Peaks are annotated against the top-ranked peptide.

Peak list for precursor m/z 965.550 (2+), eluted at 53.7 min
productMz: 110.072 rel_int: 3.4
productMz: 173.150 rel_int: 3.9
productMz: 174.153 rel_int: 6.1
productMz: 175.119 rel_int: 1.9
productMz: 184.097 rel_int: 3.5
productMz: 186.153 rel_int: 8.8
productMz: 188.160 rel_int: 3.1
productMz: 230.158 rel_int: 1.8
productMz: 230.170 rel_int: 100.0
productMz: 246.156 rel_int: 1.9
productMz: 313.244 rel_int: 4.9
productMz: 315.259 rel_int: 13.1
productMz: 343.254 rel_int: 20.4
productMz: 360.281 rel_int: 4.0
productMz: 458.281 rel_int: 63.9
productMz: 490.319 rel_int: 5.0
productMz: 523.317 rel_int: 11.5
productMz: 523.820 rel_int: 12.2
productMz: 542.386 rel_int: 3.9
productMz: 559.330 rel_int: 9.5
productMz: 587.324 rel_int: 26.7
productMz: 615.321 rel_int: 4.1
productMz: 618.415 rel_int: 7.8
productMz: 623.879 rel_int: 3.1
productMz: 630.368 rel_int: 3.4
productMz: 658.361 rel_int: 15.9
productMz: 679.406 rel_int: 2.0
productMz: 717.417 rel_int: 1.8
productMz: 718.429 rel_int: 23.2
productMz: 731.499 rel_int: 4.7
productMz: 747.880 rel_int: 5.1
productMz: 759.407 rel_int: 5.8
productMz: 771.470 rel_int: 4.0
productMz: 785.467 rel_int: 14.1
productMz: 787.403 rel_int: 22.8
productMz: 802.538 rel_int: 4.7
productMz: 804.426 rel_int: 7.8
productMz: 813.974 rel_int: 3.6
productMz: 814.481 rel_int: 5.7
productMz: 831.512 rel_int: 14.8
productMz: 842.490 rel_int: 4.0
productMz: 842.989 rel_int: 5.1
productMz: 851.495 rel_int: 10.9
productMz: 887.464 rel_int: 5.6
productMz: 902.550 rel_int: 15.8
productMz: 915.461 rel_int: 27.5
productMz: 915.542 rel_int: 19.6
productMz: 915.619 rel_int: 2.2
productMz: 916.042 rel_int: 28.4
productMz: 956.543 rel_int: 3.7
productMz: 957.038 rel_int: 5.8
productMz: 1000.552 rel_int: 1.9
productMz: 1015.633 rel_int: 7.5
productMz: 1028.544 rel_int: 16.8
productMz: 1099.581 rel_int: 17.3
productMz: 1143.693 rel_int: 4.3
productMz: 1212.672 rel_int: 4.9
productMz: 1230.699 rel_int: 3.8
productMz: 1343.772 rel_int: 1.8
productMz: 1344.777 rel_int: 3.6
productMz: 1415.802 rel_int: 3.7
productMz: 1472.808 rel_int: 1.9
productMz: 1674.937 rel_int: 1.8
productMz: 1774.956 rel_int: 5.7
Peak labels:
490.319  y3
718.429  y4
831.512  y5
902.550  y6
1015.633  y7
1143.693  y8
1343.772  y10
1472.808  y11
343.254  b1
458.281  b2
587.324  b3
658.361  b4
787.403  b5
915.461  b6
1028.544  b7
1099.581  b8
1212.672  b9
814.481  y5-NH3
315.259  a1
559.330  a3
630.368  a4
759.407  a5
887.464  a6
1000.552  a7
956.543  precursor-H2O++
957.038  precursor-NH3++
230.170  tag ion
Peptide matches:
* [TMT6plex]-LDEAEQLALK[Succinyl]GGK[TMT6plex] (confidence 45%)
* [TMT6plex]-LDEAEQIALK[Succinyl]GGK[TMT6plex] (confidence 45%)
The sequence fits with Ile and with Leu.
Precursor neutral mass: 1929.085 Da

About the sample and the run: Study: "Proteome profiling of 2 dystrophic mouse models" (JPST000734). Taxonomy: Mus musculus. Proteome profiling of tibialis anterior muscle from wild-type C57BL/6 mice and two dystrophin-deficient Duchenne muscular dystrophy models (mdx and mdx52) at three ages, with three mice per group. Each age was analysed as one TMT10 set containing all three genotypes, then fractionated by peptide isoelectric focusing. Experimental condition: strain: C57BL/6 background; material: tibialis anterior muscle; health: mixed: healthy and Duchenne muscular dystrophy models; time: 16 weeks of age; multiplexed genotypes: wild type, mdx, mdx52 (3 mice each); fraction: IEF fraction 17. Proteolysis was carried out with trypsin. Peptides were fragmented with HCD and the spectra were recorded on Q Exactive.